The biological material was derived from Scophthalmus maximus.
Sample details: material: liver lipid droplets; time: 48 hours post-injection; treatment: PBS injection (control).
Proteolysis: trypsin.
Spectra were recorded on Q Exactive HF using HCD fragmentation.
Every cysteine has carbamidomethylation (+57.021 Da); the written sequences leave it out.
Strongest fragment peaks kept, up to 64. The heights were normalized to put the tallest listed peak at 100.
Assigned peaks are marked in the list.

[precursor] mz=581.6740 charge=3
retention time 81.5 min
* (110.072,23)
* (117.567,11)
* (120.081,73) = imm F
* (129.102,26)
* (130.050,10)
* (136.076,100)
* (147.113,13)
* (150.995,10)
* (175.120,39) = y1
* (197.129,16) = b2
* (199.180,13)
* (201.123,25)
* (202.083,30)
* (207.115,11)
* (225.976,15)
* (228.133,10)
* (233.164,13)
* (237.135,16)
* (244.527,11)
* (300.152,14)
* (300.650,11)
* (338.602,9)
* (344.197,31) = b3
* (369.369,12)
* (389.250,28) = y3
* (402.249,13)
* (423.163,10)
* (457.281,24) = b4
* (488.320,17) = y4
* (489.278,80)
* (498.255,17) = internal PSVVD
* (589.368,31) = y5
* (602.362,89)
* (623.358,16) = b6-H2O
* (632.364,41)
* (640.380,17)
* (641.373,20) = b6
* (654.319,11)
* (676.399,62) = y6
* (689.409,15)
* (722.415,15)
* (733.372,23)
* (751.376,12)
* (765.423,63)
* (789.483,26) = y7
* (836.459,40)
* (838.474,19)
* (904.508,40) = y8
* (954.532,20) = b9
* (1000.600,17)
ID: PVFIPSVVDLSTVITR (confidence 99%)
Modifications: none | Theoretical neutral mass: 1741.9978 Da | Share of listed intensity explained: 35% | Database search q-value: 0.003